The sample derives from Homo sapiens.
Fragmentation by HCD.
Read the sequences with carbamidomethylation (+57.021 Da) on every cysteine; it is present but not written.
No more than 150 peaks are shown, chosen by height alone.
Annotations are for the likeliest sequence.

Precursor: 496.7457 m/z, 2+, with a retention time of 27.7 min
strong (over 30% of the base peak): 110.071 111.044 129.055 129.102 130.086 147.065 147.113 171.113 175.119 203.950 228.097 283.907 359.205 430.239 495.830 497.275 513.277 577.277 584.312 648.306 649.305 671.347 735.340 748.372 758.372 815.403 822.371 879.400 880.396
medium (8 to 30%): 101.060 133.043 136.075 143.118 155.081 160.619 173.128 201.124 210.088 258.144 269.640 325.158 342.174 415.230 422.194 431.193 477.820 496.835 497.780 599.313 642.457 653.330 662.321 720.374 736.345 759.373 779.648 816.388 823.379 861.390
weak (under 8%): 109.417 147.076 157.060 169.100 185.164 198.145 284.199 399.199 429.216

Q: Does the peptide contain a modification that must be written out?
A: Yes. What should be reported: oxidation on M6.

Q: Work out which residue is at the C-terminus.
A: Arginine, written R.

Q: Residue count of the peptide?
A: It contains 10 residues.

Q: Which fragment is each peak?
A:
175.119  y1 +R
359.205  y3 +PS
430.239  y4 +A
577.277  y5 +M(+15.99)
648.306  y6 +A
735.340  y7 +S
822.371  y8 +S
879.400  y9 +G
171.113  b2 +LG
258.144  b3 +S
342.174  y3-NH3
513.277  y5-CH4SO
584.312  y6-CH4SO
671.347  y7-CH4SO
815.403  y9-CH4SO
861.390  y9-H2O
431.193  y9-H2O++
143.118  a2
736.345  y7 isotope
823.379  y8 isotope
880.396  y9 isotope

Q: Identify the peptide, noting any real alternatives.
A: LGSSAM(+15.99)APSR
Chance of being right: 99%

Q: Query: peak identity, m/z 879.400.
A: The signal at m/z 879.400 corresponds to y9, namely the last 9 residues (GSSAMAPSR), charge 1+.

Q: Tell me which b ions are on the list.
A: b2 and b3.

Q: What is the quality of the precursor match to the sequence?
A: Expected m/z 496.7451; deviation +1.2 ppm.

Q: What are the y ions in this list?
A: y1, y3, y4, y5, y6, y7, y8 and y9.